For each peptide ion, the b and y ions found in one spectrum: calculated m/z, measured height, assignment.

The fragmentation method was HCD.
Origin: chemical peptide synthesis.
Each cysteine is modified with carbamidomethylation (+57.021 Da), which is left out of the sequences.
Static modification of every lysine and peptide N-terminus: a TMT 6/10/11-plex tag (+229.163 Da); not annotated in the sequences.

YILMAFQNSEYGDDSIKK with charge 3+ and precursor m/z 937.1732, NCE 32
1. peak(376.276, 286) = y1
2. peak(393.234, 428) = b1
3. peak(467.328, 1000) = y4++
4. peak(506.318, 428) = b2
5. peak(524.842, 571) = y5++
6. peak(610.866, 143) = y7++
7. peak(619.402, 428) = b3
8. peak(692.398, 286) = y8++
9. peak(750.442, 286) = b4
10. peak(821.479, 428) = b5
11. peak(857.457, 143) = y11++
12. peak(921.486, 143) = y12++
13. peak(968.548, 143) = b6
14. peak(995.020, 286) = y13++
15. peak(1030.539, 143) = y14++
16. peak(1096.059, 143) = y15++

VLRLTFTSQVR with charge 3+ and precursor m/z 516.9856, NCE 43
1. peak(175.119, 1000) = y1
2. peak(274.187, 70) = y2
3. peak(299.716, 210) = b3++
4. peak(329.239, 380) = b1
5. peak(402.246, 100) = y3
6. peak(406.781, 60) = b5++
7. peak(442.323, 230) = b2
8. peak(480.316, 80) = b6++
9. peak(489.278, 310) = y4
10. peak(530.839, 110) = b7++
11. peak(574.355, 190) = b8++
12. peak(590.326, 370) = y5
13. peak(610.859, 50) = y10++
14. peak(638.385, 180) = b9++
15. peak(687.919, 90) = b10++
16. peak(737.394, 260) = y6
17. peak(838.442, 230) = y7
18. peak(951.526, 110) = y8

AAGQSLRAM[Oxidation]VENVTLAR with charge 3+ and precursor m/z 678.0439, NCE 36
1. peak(175.119, 1000) = y1
2. peak(246.156, 83) = y2
3. peak(301.207, 286) = b1
4. peak(359.240, 95) = y3
5. peak(372.244, 143) = b2
6. peak(429.266, 95) = b3
7. peak(457.274, 286) = b7++
8. peak(460.288, 179) = y4
9. peak(492.793, 60) = b8++
10. peak(559.356, 107) = y5
11. peak(566.311, 83) = b9++
12. peak(615.845, 60) = b10++
13. peak(644.357, 417) = b5
14. peak(673.399, 595) = y6
15. peak(680.366, 179) = b11++
16. peak(737.388, 286) = b12++
17. peak(738.404, 119) = y13++
18. peak(757.441, 190) = b6
19. peak(786.922, 131) = b13++
20. peak(802.442, 381) = y7
21. peak(830.944, 36) = y15++
22. peak(837.446, 143) = b14++
23. peak(866.462, 71) = y16++
24. peak(893.988, 60) = b15++
25. peak(901.510, 357) = y8
26. peak(929.506, 131) = b16++
27. peak(1119.583, 36) = y10

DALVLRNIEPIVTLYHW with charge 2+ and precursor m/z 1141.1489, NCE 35
1. peak(205.097, 40) = y1
2. peak(342.156, 990) = y2
3. peak(345.197, 140) = b1
4. peak(416.234, 70) = b2
5. peak(505.219, 210) = y3
6. peak(529.318, 110) = b3
7. peak(562.853, 20) = b8++
8. peak(618.303, 50) = y4
9. peak(627.374, 130) = b9++
10. peak(628.387, 110) = b4
11. peak(675.901, 120) = b10++
12. peak(719.351, 110) = y5
13. peak(732.443, 270) = b11++
14. peak(741.471, 50) = b5
15. peak(781.977, 510) = b12++
16. peak(818.420, 30) = y6
17. peak(832.501, 1000) = b13++
18. peak(889.043, 490) = b14++
19. peak(897.572, 50) = b6
20. peak(969.054, 50) = y16++
21. peak(970.575, 330) = b15++
22. peak(1011.615, 20) = b7
23. peak(1028.556, 70) = y8
24. peak(1039.104, 150) = b16++
25. peak(1124.699, 30) = b8
26. peak(1253.741, 220) = b9
27. peak(1463.878, 50) = b11
28. peak(1562.947, 70) = b12
29. peak(1663.994, 40) = b13
30. peak(1777.078, 60) = b14
31. peak(1940.142, 120) = b15

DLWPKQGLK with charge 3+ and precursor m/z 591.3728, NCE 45
1. peak(345.197, 1000) = b1
2. peak(376.276, 350) = y1
3. peak(458.281, 570) = b2
4. peak(489.360, 70) = y2
5. peak(516.352, 20) = y5++
6. peak(546.381, 240) = y3
7. peak(549.839, 50) = b5++
8. peak(564.879, 340) = y6++
9. peak(613.869, 20) = b6++
10. peak(642.379, 30) = b7++
11. peak(644.361, 270) = b3
12. peak(657.919, 40) = y7++
13. peak(674.440, 130) = y4
14. peak(698.921, 10) = b8++
15. peak(714.461, 30) = y8++
16. peak(741.413, 20) = b4
17. peak(1031.698, 20) = y5
18. peak(1128.750, 50) = y6

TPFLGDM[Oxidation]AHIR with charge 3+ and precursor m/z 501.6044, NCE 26
1. peak(175.119, 120) = y1
2. peak(213.135, 60) = y3++
3. peak(248.653, 30) = y4++
4. peak(288.203, 120) = y2
5. peak(322.171, 190) = y5++
6. peak(331.218, 110) = b1
7. peak(379.684, 130) = y6++
8. peak(408.195, 320) = y7++
9. peak(425.262, 180) = y3
10. peak(428.271, 20) = b2
11. peak(464.737, 140) = y8++
12. peak(496.299, 250) = y4
13. peak(575.339, 1000) = b3
14. peak(586.798, 50) = y10++
15. peak(608.305, 140) = b9++
16. peak(643.334, 100) = y5
17. peak(664.847, 70) = b10++
18. peak(688.423, 210) = b4
19. peak(745.445, 80) = b5
20. peak(758.361, 90) = y6
21. peak(815.383, 410) = y7
22. peak(860.472, 150) = b6
23. peak(928.467, 50) = y8
24. peak(1007.507, 10) = b7
25. peak(1078.544, 30) = b8

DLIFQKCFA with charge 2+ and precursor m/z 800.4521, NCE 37
1. peak(237.123, 20) = y2
2. peak(345.197, 1000) = b1
3. peak(397.154, 20) = y3
4. peak(458.281, 970) = b2
5. peak(571.365, 830) = b3
6. peak(602.379, 380) = b6++
7. peak(682.394, 410) = b7++
8. peak(718.434, 340) = b4
9. peak(754.412, 400) = y4
10. peak(755.928, 200) = b8++
11. peak(846.492, 310) = b5
12. peak(882.471, 260) = y5
13. peak(1029.539, 540) = y6
14. peak(1142.623, 170) = y7
15. peak(1255.707, 180) = y8